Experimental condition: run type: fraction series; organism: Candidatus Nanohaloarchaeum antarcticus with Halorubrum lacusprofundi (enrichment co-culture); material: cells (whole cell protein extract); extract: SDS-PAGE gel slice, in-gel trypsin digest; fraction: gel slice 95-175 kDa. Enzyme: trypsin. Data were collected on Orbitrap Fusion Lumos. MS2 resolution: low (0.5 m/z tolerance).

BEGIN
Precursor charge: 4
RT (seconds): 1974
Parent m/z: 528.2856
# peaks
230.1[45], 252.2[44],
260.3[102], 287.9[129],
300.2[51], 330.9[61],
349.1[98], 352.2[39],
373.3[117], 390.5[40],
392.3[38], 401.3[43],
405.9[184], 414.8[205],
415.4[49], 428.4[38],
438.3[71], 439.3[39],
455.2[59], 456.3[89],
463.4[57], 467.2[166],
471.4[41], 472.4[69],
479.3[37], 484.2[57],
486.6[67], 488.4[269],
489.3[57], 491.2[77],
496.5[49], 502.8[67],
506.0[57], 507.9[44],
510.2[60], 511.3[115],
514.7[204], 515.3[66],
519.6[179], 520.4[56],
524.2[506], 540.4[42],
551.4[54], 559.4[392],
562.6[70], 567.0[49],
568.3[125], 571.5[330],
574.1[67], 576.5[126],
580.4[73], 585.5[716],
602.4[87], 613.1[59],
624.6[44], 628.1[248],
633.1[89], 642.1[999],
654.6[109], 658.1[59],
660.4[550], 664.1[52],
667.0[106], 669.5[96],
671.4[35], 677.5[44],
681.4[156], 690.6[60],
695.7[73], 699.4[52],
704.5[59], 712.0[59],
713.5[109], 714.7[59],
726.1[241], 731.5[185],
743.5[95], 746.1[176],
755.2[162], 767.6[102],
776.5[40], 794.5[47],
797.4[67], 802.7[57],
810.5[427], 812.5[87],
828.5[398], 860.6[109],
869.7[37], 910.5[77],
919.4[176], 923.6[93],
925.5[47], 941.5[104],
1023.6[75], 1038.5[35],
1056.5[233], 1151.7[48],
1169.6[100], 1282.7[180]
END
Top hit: MKDNITTDHIIPATADILK (near certain, 99%)
Mods: none
Formula: C92H156N24O30S
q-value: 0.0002
Residues the ladder does not order: M1-I5, T7-D8, L18-K19
Assignments:
mz,ion
260.3,y2+
373.3,y3+
488.4,y4+
559.4,y5+
660.4,y6+
731.5,y7+
828.5,y8+
414.8,y8++
941.5,y9+
704.5,y13++
755.2,y14++
602.4,b5+
919.4,b8+
1056.5,b9+
1169.6,b10+
585.5,b10++
1282.7,b11+
642.1,b11++
726.1,b13++
713.5,y7-H2O+
810.5,y8-H2O+
923.6,y9-H2O+
746.1,y14-H2O++
1038.5,b9-H2O+
576.5,b10-H2O++
633.1,b11-H2O++
681.4,b12-H2O++
767.6,b14-H2O++
860.6,b16-H2O++
524.2,p-H2O++++